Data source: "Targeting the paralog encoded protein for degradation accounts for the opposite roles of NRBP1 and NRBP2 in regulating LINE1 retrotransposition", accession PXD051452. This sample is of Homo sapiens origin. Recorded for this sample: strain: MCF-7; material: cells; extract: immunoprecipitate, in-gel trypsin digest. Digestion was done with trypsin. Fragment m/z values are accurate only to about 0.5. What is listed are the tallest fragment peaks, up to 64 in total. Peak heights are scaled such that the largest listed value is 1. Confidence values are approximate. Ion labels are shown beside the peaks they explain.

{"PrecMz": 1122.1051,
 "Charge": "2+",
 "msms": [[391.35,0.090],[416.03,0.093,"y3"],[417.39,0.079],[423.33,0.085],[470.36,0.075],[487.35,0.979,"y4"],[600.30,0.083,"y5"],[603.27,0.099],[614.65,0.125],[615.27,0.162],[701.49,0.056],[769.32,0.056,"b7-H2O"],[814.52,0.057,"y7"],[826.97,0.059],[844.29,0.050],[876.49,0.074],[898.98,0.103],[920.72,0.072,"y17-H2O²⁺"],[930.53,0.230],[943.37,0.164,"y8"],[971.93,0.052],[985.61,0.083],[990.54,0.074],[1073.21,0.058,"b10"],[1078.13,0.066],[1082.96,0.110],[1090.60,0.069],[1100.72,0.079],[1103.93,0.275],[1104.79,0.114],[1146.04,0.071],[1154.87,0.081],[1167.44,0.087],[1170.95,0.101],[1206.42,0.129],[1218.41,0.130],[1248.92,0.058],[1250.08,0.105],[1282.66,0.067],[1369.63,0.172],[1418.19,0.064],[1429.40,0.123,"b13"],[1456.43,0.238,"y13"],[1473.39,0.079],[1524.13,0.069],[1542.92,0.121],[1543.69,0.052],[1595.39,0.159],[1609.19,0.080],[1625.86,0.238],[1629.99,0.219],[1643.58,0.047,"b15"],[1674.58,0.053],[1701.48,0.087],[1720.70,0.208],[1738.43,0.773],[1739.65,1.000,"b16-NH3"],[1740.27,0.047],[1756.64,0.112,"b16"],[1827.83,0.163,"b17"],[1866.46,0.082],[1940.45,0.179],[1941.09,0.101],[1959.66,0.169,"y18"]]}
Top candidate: (ac)-LQTPASFAQSVQELTIALQR, fairly high
Modifications: acetylation on the N-terminus
Precursor error: -0.0 ppm
Bond coverage: 8 of 19
From protein: Roquin-1 (RC3H1, Q5TC82)
Organism: Homo sapiens
Precursor neutral mass: 2242.196 Da